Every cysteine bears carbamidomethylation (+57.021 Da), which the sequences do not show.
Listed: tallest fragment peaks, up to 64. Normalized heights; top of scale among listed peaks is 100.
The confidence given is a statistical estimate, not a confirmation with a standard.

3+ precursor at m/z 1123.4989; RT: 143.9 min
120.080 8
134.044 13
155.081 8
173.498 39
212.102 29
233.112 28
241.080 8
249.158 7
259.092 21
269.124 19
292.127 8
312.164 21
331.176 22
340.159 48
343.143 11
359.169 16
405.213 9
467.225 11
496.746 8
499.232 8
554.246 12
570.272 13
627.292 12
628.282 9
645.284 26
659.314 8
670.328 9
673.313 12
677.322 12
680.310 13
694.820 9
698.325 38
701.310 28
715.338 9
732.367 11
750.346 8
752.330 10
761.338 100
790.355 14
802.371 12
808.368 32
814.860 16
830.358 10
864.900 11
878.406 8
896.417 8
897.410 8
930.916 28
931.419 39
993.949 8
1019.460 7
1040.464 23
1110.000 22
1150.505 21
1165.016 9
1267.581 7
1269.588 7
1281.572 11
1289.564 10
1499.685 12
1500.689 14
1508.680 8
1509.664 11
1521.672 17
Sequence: LYQSAGGMPGGMPGGFPGGGAPPSGGASSGPTIEEVD, carrying a sodium ion in place of a proton (+21.982 Da) at an undetermined site (confidence 40%) or another sequence or form (confidence 60%)
Peak assignments:
134.044 y1
233.112 y2
1521.672 y16
405.213 b3
677.322 b7
808.368 b8
1019.460 b11
1150.505 b12
1508.680 b16
659.314 b7-H2O
790.355 b8-H2O
249.158 a2
120.080 imm. F

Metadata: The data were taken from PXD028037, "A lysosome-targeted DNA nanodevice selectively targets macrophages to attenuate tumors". The sample was prepared from Mus musculus. The study asks why tumor-associated macrophages cross-present antigens poorly, linking this to hyperactive lysosomal cysteine protease activity, and tests a lysosome-targeted DNA nanodevice (E64-DNA) that inhibits these proteases in mouse tumor models. Proteomics compared whole-cell lysates of M1 and M2 bone marrow-derived macrophages and sorted M1-like and M2-like tumor-associated macrophages. enzyme=trypsin. Note that the data were acquired on Orbitrap Fusion Lumos with HCD fragmentation.